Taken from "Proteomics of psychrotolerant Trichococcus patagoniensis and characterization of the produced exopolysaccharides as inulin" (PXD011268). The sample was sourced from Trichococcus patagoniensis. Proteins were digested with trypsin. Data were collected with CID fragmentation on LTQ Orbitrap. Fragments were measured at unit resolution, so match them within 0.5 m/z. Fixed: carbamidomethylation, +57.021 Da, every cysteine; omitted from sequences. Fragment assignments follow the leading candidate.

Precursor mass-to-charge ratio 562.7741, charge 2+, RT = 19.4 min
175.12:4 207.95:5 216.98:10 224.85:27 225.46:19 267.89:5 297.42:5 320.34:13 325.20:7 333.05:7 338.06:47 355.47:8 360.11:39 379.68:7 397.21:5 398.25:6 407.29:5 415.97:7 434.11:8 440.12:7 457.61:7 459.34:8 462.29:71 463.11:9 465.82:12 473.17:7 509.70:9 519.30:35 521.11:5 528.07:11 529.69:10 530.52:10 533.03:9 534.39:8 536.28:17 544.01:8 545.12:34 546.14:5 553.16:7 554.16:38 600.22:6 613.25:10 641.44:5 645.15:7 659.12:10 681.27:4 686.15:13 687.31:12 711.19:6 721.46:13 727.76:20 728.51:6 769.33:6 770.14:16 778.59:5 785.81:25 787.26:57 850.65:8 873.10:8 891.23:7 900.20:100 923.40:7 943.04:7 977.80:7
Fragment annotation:
- y3, 397.21
- y5, 659.12
- y6, 787.26
- y7, 900.20
- y8²⁺, 519.30
- b2, 224.85
- b3, 338.06
- b5, 613.25
- b7, 891.23
- y2-NH3, 216.98
- y6-H2O, 769.33
- y6-NH3, 770.14
- b6-NH3, 711.19
Leading candidate: SHIQFDYSK (confidence 0.99)
Mods: none; Formula: C51H73N13O16; Precursor mass error: +3.4 ppm; Explained intensity: 36%; Bond coverage: 7 of 8; From protein: Glucose-6-phosphate isomerase (pgi, A0A2T5IJ61); Residues: 2-10; Protein's organism: Trichococcus patagoniensis; Observed mass: 1123.534 Da; Order not shown by the fragments: S8-K9